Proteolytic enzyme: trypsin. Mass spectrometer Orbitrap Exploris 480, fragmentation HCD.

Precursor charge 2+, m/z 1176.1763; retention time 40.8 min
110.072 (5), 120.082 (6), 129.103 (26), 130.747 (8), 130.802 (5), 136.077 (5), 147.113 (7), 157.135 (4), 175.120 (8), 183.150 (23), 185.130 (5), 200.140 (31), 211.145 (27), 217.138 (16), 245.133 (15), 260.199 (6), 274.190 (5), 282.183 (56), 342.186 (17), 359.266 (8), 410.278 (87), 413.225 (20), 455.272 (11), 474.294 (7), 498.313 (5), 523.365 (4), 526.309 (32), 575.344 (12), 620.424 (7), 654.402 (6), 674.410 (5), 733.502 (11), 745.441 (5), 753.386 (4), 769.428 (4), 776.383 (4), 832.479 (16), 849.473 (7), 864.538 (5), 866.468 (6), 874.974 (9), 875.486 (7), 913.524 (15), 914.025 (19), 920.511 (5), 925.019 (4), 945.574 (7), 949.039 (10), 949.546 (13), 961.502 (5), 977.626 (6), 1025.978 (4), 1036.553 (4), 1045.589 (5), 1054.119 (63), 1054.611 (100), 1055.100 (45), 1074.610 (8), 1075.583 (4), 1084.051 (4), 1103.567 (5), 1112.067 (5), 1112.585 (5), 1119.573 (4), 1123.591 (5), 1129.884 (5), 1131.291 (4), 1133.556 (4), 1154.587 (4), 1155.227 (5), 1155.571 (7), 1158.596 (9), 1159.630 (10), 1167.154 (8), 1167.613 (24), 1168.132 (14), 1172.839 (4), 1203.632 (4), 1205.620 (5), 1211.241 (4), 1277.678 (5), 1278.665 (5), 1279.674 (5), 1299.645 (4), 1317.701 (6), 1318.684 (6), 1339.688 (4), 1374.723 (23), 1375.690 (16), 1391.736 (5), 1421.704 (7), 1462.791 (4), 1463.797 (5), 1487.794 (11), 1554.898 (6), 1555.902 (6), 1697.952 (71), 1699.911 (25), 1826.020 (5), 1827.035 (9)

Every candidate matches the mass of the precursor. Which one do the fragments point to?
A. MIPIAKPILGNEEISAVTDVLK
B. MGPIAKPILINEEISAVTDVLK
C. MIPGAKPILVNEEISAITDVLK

Chosen: A (MIPIAKPILGNEEISAVTDVLK). Count the b and y ions that match: 27 for A, 12 for B and 8 for C.

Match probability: 99%
Ions assigned: 129.10: y1-H2O, 147.11: y1, 217.14: a2, 245.13: b2, 260.20: y2, 282.18: int. PIA, 342.19: b3, 359.27: y3, 410.28: int. PIAK, 455.27: b4, 474.29: y4, 498.31: a5, 526.31: b5, 575.34: y5, 654.40: b6, 674.41: y6, 745.44: y7, 832.48: y8, 849.47: y16^2, 864.54: b8, 913.52: y17^2, 914.03: y17^2 13C, 945.57: y9, 949.04: y18^2, 949.55: y18^2 13C, 977.63: b9, 1045.59: y20-NH3^2, 1054.12: y20^2, 1074.61: y10, 1167.15: p-H2O^2, 1203.63: y11, 1317.70: y12, 1374.72: y13, 1487.79: y14, 1697.95: y16, 1826.02: y17, 1827.04: y17 13C